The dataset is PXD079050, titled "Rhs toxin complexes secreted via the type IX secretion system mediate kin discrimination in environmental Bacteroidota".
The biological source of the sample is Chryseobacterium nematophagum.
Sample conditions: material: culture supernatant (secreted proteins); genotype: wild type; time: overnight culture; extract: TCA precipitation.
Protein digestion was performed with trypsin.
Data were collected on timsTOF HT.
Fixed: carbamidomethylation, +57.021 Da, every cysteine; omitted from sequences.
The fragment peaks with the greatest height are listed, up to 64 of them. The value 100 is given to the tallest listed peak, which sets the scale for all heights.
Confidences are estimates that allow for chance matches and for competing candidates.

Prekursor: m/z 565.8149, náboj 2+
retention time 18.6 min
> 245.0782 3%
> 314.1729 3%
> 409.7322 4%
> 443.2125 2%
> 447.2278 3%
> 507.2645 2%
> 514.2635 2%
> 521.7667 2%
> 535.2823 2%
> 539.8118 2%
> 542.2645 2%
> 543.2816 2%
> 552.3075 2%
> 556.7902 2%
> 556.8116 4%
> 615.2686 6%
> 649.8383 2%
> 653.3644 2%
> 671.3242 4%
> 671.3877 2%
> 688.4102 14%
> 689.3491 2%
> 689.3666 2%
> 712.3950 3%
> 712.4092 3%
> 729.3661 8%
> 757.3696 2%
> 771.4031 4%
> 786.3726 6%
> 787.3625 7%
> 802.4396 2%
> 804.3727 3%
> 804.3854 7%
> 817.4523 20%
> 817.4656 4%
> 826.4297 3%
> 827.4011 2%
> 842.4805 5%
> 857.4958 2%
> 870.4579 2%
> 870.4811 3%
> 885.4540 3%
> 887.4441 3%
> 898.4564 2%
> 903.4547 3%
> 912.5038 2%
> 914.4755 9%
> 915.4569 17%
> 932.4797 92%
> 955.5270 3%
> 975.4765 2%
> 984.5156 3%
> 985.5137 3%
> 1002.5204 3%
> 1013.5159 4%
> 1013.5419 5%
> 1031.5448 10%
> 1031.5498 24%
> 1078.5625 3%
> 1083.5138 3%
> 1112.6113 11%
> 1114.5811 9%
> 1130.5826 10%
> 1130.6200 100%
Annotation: y6 688.41; y7 +Q[Deamidated] 817.45; y8 +N[Deamidated] 932.48; y9 +V 1031.55; b3 +VVN[Deamidated] 314.17; b4 +Q[Deamidated] 443.21; b6 +IR 712.40; b8 +GT 870.46; b9 +N 984.52; y6-NH3 671.39; y8-H2O 914.48; y8-NH3 915.46; y9-H2O 1013.54; y9-H2O 2+ 507.26; parent-H2O 2+ 556.81; parent 1130.62; internal-N[Deamidated]Q[Deamidated] 245.08; internal-N[Deamidated]Q[Deamidated]IR 514.26
Sequence: VVN[Deamidated]Q[Deamidated]IRGTNK
Conf.: 99%
Modified residues: deamidation on N3 and deamidation on Q4
Molecular formula: C47H83N15O17
Cleavages seen: 7 of 9
Species: Chryseobacterium nematophagum
Stretches of unproven order: I5-R6, G7-T8